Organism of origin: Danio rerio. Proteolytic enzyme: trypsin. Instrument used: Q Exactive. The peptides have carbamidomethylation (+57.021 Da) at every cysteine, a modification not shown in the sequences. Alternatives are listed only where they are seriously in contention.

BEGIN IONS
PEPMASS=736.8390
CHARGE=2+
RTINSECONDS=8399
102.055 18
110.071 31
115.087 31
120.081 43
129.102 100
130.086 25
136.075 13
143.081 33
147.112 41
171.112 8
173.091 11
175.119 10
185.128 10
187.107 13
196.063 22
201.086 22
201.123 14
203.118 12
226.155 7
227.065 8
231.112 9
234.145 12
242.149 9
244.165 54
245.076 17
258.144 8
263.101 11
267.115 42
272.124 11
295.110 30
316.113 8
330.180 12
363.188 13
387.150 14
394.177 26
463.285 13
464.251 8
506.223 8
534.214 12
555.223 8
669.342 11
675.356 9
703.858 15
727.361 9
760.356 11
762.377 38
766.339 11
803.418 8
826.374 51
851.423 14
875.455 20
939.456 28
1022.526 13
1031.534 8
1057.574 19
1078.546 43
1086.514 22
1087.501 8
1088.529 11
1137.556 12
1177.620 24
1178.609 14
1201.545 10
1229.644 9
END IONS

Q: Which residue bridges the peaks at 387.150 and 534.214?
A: With a residue mass of 147.068, phenylalanine (F) matches the gap of 147.064.

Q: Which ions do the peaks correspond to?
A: y1 147.112 | y2 244.165 | y4 464.251 | y7 826.374 | y8 939.456 | y9 1086.514 | y10 1201.545 | b2 143.081 | b3 272.124 | b4 387.150 | b5 534.214 | y1-H2O 129.102 | y1-NH3 130.086 | y2-H2O 226.155 | y7-CH4SO 762.377 | y8-CH4SO 875.455 | y9-CH4SO 1022.526 | y10-CH4SO 1137.556 | a2 115.087 | a5 506.223 | AED internal 316.113 | imm. E 102.055 | imm. F 120.081 | imm. Y 136.075

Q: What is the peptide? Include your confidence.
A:
- AAEDFISQM(ox)GYPK, confident

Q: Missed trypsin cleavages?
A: No missed cleavages.